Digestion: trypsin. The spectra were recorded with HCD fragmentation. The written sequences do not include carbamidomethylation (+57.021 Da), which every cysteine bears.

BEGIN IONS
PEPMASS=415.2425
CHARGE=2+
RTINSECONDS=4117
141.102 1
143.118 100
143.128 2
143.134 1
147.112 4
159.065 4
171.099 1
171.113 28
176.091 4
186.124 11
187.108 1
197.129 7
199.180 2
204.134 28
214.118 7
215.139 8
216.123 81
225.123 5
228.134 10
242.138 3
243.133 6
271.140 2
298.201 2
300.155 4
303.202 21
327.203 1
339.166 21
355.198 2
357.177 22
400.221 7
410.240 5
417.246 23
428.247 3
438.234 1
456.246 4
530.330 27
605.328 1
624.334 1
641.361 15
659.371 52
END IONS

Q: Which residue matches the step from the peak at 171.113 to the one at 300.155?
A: A gap of 129.042 fits glutamate (E), residue mass 129.043.

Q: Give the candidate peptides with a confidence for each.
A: GLEINVGK
Estimated probability: 0.99

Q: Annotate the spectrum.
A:
- 143.118: a2+
- 147.112: y1+
- 171.113: b2+
- 186.124: y2-H2O+
- 187.108: y2-NH3+
- 204.134: y2+
- 214.118: int. NV
- 215.139: int. LE-CO
- 225.123: int. LE-H2O
- 228.134: int. IN
- 243.133: int. LE
- 271.140: int. NVG
- 300.155: b3+
- 303.202: y3+
- 327.203: int. INV
- 339.166: int. EIN-H2O
- 357.177: int. EIN
- 400.221: y4-NH3+
- 417.246: y4+
- 456.246: int. EINV
- 530.330: y5+
- 641.361: y6-H2O+
- 659.371: y6+